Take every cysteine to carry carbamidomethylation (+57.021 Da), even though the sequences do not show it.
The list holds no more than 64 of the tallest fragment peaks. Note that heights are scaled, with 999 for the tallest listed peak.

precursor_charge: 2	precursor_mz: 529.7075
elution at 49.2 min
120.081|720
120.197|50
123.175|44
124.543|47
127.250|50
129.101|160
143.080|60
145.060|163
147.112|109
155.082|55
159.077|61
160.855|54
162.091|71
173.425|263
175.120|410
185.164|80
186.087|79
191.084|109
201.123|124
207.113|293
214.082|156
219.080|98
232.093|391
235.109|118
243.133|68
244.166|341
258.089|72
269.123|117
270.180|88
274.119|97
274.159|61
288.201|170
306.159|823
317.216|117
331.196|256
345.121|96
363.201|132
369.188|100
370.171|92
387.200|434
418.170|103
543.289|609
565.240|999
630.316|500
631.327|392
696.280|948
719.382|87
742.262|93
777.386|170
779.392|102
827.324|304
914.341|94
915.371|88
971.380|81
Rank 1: SGSMMGSDMR
Confidence in the match: near certain
Alternatives: none
Theoretical neutral mass: 1057.3991 Da
Error: +1.3 ppm
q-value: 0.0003
From protein: Splicing factor, proline- and glutamine-rich (SFPQ, P23246)
Protein positions: 654-663
Protein's organism: Homo sapiens
Neutral mass: 1057.400 Da
Peak identities: y5 at 565.240, y6 at 696.280, y2 at 306.159, y1 at 175.120, b3 at 232.093, y7 at 827.324, b2 at 145.060, b3-H2O at 214.082, int SM-CO at 191.084, int SM at 219.080, y5-H2O²⁺ at 274.119, b4-H2O at 345.121, y8 at 914.341, y9 at 971.380

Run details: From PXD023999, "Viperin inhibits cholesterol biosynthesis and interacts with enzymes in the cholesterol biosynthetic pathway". The sample analysed here came from Homo sapiens. Sample details: strain: HEK293T; material: cells; genotype: 3x-FLAG-viperin overexpression; treatment: anti-FLAG pull-down; extract: anti-FLAG immunoprecipitation. Enzyme used for proteolysis: trypsin. The instrument was Orbitrap Fusion, and the fragmentation method was HCD.